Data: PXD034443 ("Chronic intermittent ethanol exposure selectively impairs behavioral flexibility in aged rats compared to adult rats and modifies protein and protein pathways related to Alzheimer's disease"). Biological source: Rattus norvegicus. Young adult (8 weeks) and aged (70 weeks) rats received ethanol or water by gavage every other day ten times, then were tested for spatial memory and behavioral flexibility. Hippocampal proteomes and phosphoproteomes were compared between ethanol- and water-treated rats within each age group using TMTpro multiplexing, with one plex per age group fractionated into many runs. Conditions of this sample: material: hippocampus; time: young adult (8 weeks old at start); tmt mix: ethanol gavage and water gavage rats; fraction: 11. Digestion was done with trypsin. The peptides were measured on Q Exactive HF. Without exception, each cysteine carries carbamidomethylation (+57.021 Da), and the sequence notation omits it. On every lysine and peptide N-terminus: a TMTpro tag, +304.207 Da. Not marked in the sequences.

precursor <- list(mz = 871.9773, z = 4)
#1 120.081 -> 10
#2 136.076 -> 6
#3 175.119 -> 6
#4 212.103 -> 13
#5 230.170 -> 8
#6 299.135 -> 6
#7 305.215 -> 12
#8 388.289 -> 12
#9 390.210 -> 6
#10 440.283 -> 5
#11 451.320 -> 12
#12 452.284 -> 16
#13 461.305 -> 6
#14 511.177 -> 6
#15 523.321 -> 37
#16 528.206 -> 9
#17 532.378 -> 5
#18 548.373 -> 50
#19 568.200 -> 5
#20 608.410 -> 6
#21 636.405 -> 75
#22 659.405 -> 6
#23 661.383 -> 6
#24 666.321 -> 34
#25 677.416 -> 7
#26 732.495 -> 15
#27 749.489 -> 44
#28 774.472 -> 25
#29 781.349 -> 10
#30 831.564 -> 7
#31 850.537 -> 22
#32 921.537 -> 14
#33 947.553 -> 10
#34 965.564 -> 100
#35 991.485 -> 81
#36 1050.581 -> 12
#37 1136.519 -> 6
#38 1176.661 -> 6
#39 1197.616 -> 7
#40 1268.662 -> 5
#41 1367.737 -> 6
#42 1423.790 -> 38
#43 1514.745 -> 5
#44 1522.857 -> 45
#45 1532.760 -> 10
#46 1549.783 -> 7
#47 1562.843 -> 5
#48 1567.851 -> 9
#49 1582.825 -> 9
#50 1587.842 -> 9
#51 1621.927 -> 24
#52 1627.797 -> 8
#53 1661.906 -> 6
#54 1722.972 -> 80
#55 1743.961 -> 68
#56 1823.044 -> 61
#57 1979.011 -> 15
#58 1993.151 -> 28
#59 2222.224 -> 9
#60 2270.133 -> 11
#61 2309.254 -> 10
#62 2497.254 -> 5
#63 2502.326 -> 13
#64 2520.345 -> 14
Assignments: y1 at 175.119 | y3 at 390.210 | y5 at 666.321 | y6 at 781.349 | y8 at 991.485 | y9 at 1423.790 | y10 at 1522.857 | y11 at 1621.927 | y12 at 1722.972 | y18 at 2309.254 | y20 at 2520.345 | b1 at 452.284 | b2 at 523.321 | b3 at 636.405 | b4 at 749.489 | b5 at 850.537 | b6 at 965.564 | b8 at 1176.661 | y20-H2O at 2502.326 | b6-H2O at 947.553 | b12-H2O at 1532.760 | a3 at 608.410 | internal-PN at 212.103 | internal-PNS at 299.135 | internal-VK at 532.378 | internal-TVVK at 732.495 | F immonium at 120.081 | intact tag at 305.215
Likeliest peptide: FAILTDPNSN[Deamidated]DGLVTVVKPIDFETNR
Certainty: uncertain, 40%
Could also be: FAILTDPNSNDGLVTVVKPIDFETNR via the M+1 peak (outside chance, 20%); FAILTDPN[Deamidated]SNDGLVTVVKPIDFETNR (outside chance, 5%)
Measured neutral mass: 3483.880 Da